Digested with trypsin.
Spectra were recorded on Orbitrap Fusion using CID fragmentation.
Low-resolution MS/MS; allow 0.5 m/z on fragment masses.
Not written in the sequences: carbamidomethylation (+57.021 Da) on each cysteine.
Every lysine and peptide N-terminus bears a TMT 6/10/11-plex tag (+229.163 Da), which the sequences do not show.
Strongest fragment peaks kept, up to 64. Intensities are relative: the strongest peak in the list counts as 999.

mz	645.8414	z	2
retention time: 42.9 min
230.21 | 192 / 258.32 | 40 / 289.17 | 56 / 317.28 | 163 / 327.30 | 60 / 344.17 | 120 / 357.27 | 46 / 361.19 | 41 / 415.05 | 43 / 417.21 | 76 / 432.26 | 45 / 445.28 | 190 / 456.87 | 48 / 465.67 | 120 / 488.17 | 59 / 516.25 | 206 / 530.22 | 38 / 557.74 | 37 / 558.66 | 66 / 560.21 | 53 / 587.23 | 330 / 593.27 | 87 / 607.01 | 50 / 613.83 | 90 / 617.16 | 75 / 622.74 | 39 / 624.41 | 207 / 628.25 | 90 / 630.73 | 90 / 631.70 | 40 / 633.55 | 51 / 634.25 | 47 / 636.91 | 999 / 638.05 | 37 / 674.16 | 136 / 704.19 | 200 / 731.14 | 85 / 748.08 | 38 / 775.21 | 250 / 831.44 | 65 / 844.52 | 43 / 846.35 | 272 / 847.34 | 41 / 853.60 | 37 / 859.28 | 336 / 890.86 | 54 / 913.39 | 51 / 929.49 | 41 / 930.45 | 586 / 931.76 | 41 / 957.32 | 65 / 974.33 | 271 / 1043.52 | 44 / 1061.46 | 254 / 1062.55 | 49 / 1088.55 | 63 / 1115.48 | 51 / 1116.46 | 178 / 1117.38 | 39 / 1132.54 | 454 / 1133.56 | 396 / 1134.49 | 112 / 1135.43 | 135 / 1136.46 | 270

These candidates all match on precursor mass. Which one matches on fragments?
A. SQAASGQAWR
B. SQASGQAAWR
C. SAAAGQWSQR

Option A.

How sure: confident
Interpreted peaks: 636.91 (parent-H2O 2+), 930.45 (b8), 859.28 (b7), 587.23 (b4), 846.35 (y8), 974.33 (y9), 775.21 (y7), 516.25 (b3), 704.19 (y6), 445.28 (b2), 1116.46 (b9), 317.28 (b1), 674.16 (b5), 731.14 (b6), 417.21 (a2), 617.16 (y5), 957.32 (y9-NH3), 831.44 (a7), 1088.55 (a9), 488.17 (a3), 289.17 (a1), 560.21 (y4), 913.39 (b8-NH3), 432.26 (y3), 361.19 (y2), 847.34 (y8 isotope), 1117.38 (b9 isotope)